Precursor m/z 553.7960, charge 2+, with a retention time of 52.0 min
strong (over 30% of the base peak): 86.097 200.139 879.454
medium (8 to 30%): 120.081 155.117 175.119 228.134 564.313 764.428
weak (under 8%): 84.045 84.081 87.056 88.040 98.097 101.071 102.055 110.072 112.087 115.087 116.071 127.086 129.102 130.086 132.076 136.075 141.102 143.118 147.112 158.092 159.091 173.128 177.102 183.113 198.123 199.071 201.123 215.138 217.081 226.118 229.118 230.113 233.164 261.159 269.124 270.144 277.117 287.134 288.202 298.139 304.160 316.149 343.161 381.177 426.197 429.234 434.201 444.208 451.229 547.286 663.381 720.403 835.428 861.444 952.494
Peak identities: 200.139 a2 | 86.097 Imm-L/I | 879.454 y7 | 175.119 y1 | 764.428 y6 | 564.313 y4 | 120.081 Imm-F | 228.134 b2 | 298.139 internal DTV-H2O | 663.381 y5 | 451.229 y3 | 87.056 a1 | 861.444 y7-H2O | 434.201 y3-NH3 | 316.149 internal DTV | 183.113 internal TV-H2O | 426.197 b4-H2O | 343.161 b3 | 84.045 Imm-E-H2O | 173.128 internal TV-CO | 287.134 y2-NH3 | 217.081 internal DT | 201.123 internal TV | 547.286 y4-NH3 | 429.234 internal IDTV | 304.160 y2 | 158.092 y1-NH3 | 102.055 Imm-E | 277.117 internal FE | 229.118 internal ID | 261.159 internal LF | 444.208 b4 | 112.087 Imm-R-NH3 | 233.164 internal LF-CO | 199.071 internal DT-H2O | 88.040 Imm-D
ID: [Carbamidomethyl]-GIDTVLFER
Est. probability: 70%
Close rivals: another sequence or form (confidence 30%)
Neutral mass: 1105.577 Da

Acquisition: Organism(s): Phaeodactylum tricornutum. Experimental condition: material: cells. Proteolysis: trypsin. Spectra were acquired on Q Exactive Plus.